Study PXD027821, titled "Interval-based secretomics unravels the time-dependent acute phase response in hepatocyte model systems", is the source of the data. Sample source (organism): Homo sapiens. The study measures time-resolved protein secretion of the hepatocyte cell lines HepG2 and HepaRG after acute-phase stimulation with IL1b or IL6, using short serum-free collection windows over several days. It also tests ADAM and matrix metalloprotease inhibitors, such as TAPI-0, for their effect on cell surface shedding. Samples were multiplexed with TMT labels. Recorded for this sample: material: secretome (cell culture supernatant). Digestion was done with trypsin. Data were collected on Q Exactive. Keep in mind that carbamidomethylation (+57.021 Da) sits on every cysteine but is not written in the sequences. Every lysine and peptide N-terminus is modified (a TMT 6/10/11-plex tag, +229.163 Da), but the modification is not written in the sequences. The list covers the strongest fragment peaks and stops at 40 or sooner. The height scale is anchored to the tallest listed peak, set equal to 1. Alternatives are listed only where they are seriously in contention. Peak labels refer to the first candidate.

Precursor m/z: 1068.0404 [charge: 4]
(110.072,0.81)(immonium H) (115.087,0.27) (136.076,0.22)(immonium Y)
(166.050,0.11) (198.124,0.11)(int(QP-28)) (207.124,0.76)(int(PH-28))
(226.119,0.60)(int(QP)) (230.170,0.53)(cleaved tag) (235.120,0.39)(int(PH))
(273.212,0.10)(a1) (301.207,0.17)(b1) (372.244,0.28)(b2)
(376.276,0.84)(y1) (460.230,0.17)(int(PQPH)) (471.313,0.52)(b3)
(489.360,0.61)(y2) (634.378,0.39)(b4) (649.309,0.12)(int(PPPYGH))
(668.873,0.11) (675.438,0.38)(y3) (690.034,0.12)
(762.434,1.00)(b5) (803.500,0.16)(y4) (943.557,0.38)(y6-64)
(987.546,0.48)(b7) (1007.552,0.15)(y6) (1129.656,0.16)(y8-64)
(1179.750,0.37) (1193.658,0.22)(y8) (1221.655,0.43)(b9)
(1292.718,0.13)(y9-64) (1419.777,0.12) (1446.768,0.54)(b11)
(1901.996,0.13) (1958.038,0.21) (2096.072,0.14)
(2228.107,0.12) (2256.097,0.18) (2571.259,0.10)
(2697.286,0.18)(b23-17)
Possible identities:
1. AAVYQPQPHPQPPPYGHCVTDSGVVYSVGM[Oxidation]QWLK as its M+1 isotope, probability 0.85
2. other, probability 0.15
Modifications: oxidation on M30
Elemental formula: C189[13C]8H293N47[15N]2O53S2
Monoisotopic mass: 4267.1389 Da
Share of listed intensity explained: 85%
Bond coverage: 14 of 33
Source protein: Fibronectin (FN1, P02751)